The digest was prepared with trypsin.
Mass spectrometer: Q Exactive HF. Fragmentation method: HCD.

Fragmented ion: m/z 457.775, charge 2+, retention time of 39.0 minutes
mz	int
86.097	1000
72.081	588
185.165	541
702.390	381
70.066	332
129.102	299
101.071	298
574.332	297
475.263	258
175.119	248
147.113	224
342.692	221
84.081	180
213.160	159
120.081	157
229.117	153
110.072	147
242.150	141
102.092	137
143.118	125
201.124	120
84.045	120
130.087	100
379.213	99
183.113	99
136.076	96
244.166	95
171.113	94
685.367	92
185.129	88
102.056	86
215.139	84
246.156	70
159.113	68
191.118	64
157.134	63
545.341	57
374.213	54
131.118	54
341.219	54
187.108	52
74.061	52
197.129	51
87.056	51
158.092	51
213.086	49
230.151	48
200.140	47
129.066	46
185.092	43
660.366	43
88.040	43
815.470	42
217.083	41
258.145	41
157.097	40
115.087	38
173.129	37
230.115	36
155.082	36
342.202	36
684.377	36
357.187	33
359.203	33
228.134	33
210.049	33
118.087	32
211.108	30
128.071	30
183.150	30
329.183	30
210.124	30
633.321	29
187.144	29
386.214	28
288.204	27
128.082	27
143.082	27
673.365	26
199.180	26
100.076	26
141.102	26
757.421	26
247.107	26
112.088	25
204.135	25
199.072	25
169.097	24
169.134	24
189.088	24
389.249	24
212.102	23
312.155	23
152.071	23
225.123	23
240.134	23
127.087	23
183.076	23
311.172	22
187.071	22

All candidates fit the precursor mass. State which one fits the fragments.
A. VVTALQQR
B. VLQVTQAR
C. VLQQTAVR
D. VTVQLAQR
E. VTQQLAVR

The answer is B. How many b and y ions match? 2 for A, 9 for B, 6 for C, 4 for D and 4 for E.

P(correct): 99%
Interpreted peaks:
| m/z | ion |
|---|---|
| 72.08 | V immonium |
| 74.06 | T immonium |
| 84.05 | Q-NH3 immonium |
| 86.10 | L/I immonium |
| 101.07 | Q immonium |
| 112.09 | R-NH3 immonium |
| 158.09 | y1-NH3 |
| 173.13 | int VT-CO |
| 175.12 | y1 |
| 183.11 | int VT-H2O |
| 185.17 | a2 |
| 200.14 | int QV-CO |
| 201.12 | int VT |
| 212.10 | int TQ-H2O |
| 213.16 | b2 |
| 228.13 | int QV |
| 230.12 | int TQ |
| 242.15 | int LQ |
| 246.16 | y2 |
| 311.17 | int QVT-H2O |
| 329.18 | int QVT |
| 341.22 | b3 |
| 342.69 | y6-H2O++ |
| 357.19 | y3-NH3 |
| 374.21 | y3 |
| 475.26 | y4 |
| 574.33 | y5 |
| 684.38 | y6-H2O |
| 685.37 | y6-NH3 |
| 702.39 | y6 |
| 815.47 | y7 |